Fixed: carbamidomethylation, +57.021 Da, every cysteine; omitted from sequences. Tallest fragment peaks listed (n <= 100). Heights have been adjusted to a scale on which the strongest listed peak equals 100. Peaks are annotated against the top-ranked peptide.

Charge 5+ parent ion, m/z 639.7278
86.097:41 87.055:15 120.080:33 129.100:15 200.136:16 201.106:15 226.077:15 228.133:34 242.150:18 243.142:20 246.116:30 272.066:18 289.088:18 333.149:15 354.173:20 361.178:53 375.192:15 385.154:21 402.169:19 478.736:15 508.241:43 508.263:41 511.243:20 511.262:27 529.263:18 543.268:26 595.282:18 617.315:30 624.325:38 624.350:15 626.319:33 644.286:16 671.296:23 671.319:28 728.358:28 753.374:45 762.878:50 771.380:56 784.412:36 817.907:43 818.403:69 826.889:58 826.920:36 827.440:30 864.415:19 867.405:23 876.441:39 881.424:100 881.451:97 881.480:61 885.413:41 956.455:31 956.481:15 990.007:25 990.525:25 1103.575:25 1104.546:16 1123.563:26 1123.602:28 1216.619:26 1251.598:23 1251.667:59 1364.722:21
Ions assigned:
361.178,y3
671.319,y5
784.412,y6
881.451,y7
1123.602,y9
1251.667,y10
626.319,y10++
1364.722,y11
762.878,y12++
826.920,y13++
876.441,y14++
990.007,y16++
529.263,b5
771.380,b7
956.481,b9
478.736,b9++
1216.619,b11
246.116,y4-NH3++
864.415,y7-NH3
617.315,y10-H2O++
817.907,y13-H2O++
818.403,y13-NH3++
511.243,b5-H2O
624.325,b6-H2O
753.374,b7-H2O
867.405,b8-H2O
543.268,b10-H2O++
827.440,b15-NH3++
228.133,int(LN)
242.150,int(IQ)
86.097,imm(L/I)
87.055,imm(N)
120.080,imm(F)
Peptide: EVKGDLENAFLNLVQCIQNKPLYFADR
Certainty: 0.99
PTMs: only the fixed ones
Calculated monoisotopic mass: 3193.6230 Da
Precursor mass error: -6.4 ppm
Share of listed intensity explained: 58%
Bonds covered: 14 of 26
Protein: Annexin A2 (ANXA2, P07355)
Location: 247-273
Neutral mass: 3193.603 Da
Order not fixed by the main ion series: E1-D5, L6-E7, N8-A9, F10-L11, N12-L13, N19-K20, Y23-F24, A25-R27

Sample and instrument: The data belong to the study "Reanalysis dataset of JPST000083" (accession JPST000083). The specimen is from Homo sapiens. Recorded for this sample: strain: 414C2 induced pluripotent stem cell line; material: cells. Proteolytic enzyme: trypsin. Acquisition was done on TripleTOF 5600.